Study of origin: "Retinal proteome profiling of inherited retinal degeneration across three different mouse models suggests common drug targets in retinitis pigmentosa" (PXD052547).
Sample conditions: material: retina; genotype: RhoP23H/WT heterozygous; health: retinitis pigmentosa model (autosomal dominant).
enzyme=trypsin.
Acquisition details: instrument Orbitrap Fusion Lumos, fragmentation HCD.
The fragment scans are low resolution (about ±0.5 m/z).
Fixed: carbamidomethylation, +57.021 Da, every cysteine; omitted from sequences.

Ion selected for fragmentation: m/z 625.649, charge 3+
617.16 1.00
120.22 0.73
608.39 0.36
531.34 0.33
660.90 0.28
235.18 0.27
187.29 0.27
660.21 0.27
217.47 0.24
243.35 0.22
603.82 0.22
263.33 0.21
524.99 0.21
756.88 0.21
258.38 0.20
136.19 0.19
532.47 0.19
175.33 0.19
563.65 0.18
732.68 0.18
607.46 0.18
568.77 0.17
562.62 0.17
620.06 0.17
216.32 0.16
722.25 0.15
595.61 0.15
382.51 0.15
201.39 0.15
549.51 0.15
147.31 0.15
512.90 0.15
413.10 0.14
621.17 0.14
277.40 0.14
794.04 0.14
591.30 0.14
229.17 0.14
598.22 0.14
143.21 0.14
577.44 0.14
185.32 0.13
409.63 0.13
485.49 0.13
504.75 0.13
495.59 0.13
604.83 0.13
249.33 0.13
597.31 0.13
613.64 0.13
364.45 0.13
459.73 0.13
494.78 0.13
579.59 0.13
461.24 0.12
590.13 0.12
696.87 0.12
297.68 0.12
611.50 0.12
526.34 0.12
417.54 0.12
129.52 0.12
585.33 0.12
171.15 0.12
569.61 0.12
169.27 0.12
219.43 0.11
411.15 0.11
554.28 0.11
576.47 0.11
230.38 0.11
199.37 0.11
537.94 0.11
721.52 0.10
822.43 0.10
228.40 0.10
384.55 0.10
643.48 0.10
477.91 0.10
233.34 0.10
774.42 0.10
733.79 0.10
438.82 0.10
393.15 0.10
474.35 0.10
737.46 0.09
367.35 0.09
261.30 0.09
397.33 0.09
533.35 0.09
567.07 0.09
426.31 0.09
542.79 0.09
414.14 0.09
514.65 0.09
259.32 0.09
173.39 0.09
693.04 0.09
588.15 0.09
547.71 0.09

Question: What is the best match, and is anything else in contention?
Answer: GLSPAQADSQFLENAK(carb)R, probable

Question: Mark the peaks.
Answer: 120.22 is F immonium, 171.15 is b2+, 175.33 is y1+, 258.38 is b3+, 426.31 is b5+, 524.99 is y8++, 531.34 is y4+, 554.28 is b6+, 608.39 is b12++, 617.16 is y10-H2O++